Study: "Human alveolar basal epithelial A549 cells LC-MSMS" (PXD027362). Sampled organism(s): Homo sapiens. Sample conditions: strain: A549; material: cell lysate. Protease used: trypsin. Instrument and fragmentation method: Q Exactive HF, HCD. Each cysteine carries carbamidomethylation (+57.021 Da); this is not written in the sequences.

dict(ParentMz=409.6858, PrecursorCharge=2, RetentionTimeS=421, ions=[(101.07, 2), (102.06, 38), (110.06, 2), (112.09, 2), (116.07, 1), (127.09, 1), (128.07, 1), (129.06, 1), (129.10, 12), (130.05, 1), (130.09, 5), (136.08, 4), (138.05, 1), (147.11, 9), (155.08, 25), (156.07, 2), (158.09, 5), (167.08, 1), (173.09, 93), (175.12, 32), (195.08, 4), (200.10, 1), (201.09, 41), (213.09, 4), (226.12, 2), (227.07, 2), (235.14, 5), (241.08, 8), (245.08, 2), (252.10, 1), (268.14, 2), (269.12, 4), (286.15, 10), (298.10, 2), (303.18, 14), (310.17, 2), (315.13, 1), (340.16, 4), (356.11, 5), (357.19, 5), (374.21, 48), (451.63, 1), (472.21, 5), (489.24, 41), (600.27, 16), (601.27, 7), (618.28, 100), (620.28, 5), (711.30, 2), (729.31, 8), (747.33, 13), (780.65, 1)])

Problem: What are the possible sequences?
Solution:
1. AEEDAQR, very high

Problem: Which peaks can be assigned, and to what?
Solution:
  618.28 y5
  173.09 a2
  374.21 y3
  489.24 y4
  201.09 b2
  102.06 imm(E)
  175.12 y1
  600.27 y5-H2O
  303.18 y2
  747.33 y6
  286.15 y2-NH3
  729.31 y6-H2O
  357.19 y3-NH3
  158.09 y1-NH3
  472.21 y4-NH3
  101.07 imm(Q)
  227.07 internal-ED-H2O
  245.08 internal-ED
  112.09 imm(R-NH3)
  200.10 internal-AQ
  315.13 internal-DAQ